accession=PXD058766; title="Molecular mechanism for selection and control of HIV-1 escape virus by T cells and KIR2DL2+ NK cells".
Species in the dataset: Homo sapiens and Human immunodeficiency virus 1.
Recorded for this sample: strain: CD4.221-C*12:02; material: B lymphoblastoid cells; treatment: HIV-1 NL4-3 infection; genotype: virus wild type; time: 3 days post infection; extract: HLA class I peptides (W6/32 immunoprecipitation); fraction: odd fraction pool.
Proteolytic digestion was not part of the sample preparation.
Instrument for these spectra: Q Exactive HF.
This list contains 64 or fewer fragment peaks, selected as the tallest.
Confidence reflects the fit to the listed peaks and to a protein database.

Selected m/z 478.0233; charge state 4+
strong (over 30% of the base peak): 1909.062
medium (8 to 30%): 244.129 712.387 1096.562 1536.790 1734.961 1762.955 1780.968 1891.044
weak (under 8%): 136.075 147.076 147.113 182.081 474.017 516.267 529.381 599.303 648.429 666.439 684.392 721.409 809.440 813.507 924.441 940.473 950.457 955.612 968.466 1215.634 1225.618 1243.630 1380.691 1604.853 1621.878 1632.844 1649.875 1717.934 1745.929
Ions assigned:
y1	147.113
y4	529.381
y5	666.439
y6	813.507
b8	968.466
b9	1096.562
b10	1243.630
b11	1380.691
b12	1536.790
b13	1649.875
b14	1762.955
y14-H2O	1734.961
b4-NH3	516.267
b8-H2O	950.457
b10-H2O	1225.618
b13-NH3	1632.844
b14-NH3	1745.929
a8	940.473
a10	1215.634
a13	1621.878
parent	1909.062
Y immonium	136.075
Proposed peptide: RRGYYNGTKFHRIIK
Chance of being right: 99%
Modifications: none
Bonds covered: 7 of 14
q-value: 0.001
Source protein: Peptidyl-prolyl cis-trans isomerase-like 1 (PPIL1, Q9Y3C6)
Stretches of unproven order: R1-T8